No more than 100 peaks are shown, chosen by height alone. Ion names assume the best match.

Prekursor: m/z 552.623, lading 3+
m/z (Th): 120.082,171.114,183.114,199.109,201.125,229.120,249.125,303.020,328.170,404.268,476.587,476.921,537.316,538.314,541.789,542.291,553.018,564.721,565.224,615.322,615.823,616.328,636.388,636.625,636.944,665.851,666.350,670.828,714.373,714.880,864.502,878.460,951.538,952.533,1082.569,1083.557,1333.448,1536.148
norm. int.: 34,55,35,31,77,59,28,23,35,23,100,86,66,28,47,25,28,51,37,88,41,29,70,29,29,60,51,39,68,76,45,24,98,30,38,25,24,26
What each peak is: 537.32 -> y4 | 636.39 -> y5 | 864.50 -> y7 | 951.54 -> y8 | 1082.57 -> y9 | 541.79 -> y9²⁺ | 615.32 -> y10²⁺ | 665.85 -> y11²⁺ | 714.37 -> y12²⁺ | 476.59 -> y12³⁺ | 229.12 -> b2 | 201.13 -> a2 | 171.11 -> internal PT-CO | 199.11 -> internal PT | 249.13 -> internal TF | 120.08 -> imm. F | 476.92 -> y12³⁺+i | 542.29 -> y9²⁺+i | 615.82 -> y10²⁺+i | 616.33 -> y10²⁺+2i | 666.35 -> y11²⁺+i | 714.88 -> y12²⁺+i | 952.53 -> y8+i
Proposed sequence: LDPTFMSEVVSKFR
ID confidence: 0.99
Elemental formula: C75H118N18O22S | Calculated mass: 1654.8389 Da | Backbone bonds with an ion: 8 of 13 | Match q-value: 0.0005 | From protein: Fe-S oxidoreductase (SAMN02745219_02671, A0A1M6JQL7) | Location: 9-22 | Neutral mass: 1654.847 Da | Order taken from the database: L1-D2, E8-V9, S11-R14

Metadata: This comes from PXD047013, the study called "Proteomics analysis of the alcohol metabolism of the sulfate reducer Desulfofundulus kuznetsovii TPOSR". Derived from Desulfofundulus sp. TPOSR. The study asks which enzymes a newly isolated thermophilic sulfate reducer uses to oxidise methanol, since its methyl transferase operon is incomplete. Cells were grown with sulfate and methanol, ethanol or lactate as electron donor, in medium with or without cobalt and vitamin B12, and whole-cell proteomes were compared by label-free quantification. Sample conditions: strain: TPOSR (DSM 110707); genome: GCF_011393055.1; material: cells; treatment: methanol (20 mM) as electron donor; time: mid-exponential phase. The proteins had been digested by trypsin. Peptides were fragmented with HCD and the spectra were recorded on Orbitrap Exploris 480.